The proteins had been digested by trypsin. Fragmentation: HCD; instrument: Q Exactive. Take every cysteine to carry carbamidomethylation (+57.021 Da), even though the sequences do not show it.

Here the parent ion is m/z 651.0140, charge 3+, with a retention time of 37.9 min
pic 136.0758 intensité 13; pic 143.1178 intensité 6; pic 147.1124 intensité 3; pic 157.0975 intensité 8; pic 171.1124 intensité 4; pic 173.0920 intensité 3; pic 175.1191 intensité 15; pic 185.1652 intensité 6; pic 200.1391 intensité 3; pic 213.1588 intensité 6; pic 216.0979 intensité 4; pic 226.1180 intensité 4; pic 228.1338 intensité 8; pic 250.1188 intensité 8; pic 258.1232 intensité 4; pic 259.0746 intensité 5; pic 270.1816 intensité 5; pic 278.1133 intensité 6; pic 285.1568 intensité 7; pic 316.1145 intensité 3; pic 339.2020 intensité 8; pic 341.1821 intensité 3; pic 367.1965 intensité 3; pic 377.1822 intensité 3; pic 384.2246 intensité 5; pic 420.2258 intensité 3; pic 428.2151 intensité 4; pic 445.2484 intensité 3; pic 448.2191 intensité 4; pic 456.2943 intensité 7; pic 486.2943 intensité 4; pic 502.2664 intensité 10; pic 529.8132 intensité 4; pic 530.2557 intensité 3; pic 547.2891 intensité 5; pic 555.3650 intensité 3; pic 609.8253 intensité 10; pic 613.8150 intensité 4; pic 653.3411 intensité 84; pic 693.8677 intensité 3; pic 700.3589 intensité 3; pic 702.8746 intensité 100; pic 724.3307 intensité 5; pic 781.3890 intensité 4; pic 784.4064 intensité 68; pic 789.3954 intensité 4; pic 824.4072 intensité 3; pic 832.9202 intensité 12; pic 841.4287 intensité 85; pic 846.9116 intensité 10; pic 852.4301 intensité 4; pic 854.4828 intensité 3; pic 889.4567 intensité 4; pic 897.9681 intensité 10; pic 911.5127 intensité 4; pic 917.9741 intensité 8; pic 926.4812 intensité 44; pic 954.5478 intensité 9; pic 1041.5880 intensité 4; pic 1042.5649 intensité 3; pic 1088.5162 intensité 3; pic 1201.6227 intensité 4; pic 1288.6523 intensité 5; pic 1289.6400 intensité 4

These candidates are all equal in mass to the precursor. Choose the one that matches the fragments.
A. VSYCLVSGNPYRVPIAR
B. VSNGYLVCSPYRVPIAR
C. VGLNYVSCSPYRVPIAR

Choose C, VGLNYVSCSPYRVPIAR. Ion types: b and y; matched: 5 for A, 7 for B and 16 for C.

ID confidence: firm
Fragment annotation: 136.0758 imm(Y), 143.1178 int. GL-CO, 157.0975 b2+, 171.1124 int. GL, 175.1191 y1+, 200.1391 int. LN-CO, 228.1338 int. LN, 250.1188 int. NY-CO, 270.1816 b3+, 278.1133 int. NY, 285.1568 int. GLN, 367.1965 b4-NH3+, 377.1822 int. NYV, 384.2246 b4+, 448.2191 int. GLNY, 456.2943 y4+, 486.2943 y8++, 529.8132 y9++, 547.2891 b5+, 555.3650 y5+, 609.8253 y10++, 653.3411 y11++, 693.8677 y12-H2O++, 702.8746 y12++, 784.4064 y13++, 832.9202 y14-NH3++, 841.4287 y14++, 889.4567 y15-NH3++, 897.9681 y15++, 917.9741 y16-NH3++, 926.4812 y16++, 954.5478 y8-NH3+, 1041.5880 y9-NH3+, 1201.6227 y10-NH3+, 1288.6523 y11-NH3+